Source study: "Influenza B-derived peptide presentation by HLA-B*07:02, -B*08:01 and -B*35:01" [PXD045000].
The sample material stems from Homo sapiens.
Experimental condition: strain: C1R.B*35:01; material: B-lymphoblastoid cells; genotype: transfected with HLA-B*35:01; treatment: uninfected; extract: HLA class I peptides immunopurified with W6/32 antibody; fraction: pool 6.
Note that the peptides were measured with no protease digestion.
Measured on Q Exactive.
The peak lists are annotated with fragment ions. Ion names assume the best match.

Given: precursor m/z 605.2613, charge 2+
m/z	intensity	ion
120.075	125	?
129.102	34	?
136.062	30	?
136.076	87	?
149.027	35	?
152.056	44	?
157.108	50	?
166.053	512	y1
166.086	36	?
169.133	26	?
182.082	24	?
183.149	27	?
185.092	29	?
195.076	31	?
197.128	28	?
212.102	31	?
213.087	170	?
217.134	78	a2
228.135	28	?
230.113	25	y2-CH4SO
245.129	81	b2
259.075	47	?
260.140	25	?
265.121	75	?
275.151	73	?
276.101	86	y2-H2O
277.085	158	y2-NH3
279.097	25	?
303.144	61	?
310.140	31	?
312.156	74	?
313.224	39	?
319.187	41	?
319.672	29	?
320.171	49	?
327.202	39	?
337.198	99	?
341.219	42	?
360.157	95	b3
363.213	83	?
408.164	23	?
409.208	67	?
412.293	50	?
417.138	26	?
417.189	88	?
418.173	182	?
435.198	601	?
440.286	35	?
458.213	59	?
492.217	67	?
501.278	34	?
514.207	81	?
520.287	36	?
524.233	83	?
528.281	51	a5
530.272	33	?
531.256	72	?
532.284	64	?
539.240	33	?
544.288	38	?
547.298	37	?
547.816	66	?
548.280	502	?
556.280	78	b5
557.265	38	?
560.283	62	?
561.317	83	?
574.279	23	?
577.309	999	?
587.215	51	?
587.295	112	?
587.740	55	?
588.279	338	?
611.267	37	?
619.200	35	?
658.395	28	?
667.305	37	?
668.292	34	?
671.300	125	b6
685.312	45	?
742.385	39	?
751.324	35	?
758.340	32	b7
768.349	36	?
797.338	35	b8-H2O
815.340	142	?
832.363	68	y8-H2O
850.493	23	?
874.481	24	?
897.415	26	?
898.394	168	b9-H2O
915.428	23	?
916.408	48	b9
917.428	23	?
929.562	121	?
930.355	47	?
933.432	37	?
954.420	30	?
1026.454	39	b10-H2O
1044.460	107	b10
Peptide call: FPDPVDSGTQM(ox) (confident, 99%)
PTMs: oxidation on M11
Formula: C51H76N12O20S
Calculated monoisotopic mass: 1208.5020 Da
Matched intensity: 22%
Backbone bonds with an ion: 7 of 10
Protein match: Chromodomain-helicase-DNA-binding protein 9 (CHD9, Q3L8U1)
Protein positions: 361-371
Taxon: Homo sapiens
Neutral mass: 1208.508 Da
Residues whose order the peaks leave open: F1-P2, P4-V5, G8-T9